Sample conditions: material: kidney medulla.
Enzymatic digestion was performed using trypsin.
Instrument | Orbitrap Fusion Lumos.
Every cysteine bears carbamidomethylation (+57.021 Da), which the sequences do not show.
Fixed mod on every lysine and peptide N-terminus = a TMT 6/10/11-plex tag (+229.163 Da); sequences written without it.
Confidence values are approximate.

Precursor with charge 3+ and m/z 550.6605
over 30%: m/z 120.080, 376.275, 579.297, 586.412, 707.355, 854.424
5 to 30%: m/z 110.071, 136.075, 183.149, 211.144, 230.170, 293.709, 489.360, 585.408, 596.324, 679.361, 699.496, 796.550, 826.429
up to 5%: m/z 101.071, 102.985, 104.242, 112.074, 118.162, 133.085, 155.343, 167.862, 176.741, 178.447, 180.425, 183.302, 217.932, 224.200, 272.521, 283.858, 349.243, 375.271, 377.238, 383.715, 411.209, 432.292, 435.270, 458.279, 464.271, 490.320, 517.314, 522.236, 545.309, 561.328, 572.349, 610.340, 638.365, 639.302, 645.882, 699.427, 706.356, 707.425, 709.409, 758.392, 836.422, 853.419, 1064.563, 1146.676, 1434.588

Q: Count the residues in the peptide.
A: 10 residues long.

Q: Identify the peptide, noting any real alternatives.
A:
1. FSDQFPLPLK, probability 0.99

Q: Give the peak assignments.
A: 376.275 y1 +K; 489.360 y2 +L; 586.412 y3 +P; 293.709 y3²⁺; 699.496 y4 +L; 796.550 y5 +P; 377.238 b1 +F; 464.271 b2 +S; 579.297 b3 +D; 707.355 b4 +Q; 854.424 b5 +F; 1064.563 b7 +PL; 349.243 a1; 679.361 a4; 826.429 a5; 183.149 internal-PL-CO; 211.144 internal-PL; 101.071 imm(Q); 120.080 imm(F); 230.170 intact tag

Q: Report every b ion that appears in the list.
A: b1, b2, b3, b4, b5 and b7.